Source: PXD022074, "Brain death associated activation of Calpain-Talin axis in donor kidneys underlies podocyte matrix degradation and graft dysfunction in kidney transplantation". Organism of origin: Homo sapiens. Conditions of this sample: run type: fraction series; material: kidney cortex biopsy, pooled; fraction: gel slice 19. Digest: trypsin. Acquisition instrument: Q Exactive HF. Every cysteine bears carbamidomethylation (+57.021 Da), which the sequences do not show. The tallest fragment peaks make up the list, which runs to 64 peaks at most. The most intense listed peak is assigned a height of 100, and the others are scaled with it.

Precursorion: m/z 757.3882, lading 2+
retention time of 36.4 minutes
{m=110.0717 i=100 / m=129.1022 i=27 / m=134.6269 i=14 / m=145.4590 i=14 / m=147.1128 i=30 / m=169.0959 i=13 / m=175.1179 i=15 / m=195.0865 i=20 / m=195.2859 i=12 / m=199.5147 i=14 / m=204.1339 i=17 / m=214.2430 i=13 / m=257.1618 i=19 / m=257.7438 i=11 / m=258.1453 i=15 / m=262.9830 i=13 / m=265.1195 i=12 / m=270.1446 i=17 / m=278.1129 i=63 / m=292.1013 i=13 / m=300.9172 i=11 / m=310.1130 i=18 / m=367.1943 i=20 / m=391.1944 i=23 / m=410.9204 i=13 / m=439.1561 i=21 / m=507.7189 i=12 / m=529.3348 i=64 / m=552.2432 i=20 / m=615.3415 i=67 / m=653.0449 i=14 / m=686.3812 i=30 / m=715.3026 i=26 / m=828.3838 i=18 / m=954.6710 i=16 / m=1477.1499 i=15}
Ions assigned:
147.1128,y1+
615.3415,y6+
686.3812,y7+
195.0865,b2+
310.1130,b3+
439.1561,b4+
552.2432,b5+
715.3026,b6+
828.3838,b7+
129.1022,y1-H2O+
257.1618,y2-H2O+
258.1453,y2-NH3+
292.1013,b3-H2O+
169.0959,internal AP
110.0717,imm(H)
ID: HGDEIYIAPSGVQK
Confidence: 0.99
Runners-up: nothing close
Formula: C67H104N18O22 | Monoisotopic mass: 1512.7573 Da | Precursor error: +3.0 ppm | Matched intensity: 52% | Bonds covered: 8 of 13 | From protein: Methylthioribulose-1-phosphate dehydratase (APIP, Q96GX9) | Position in protein: 52-65 | Taxon: Homo sapiens | Precursor neutral mass: 1512.762 Da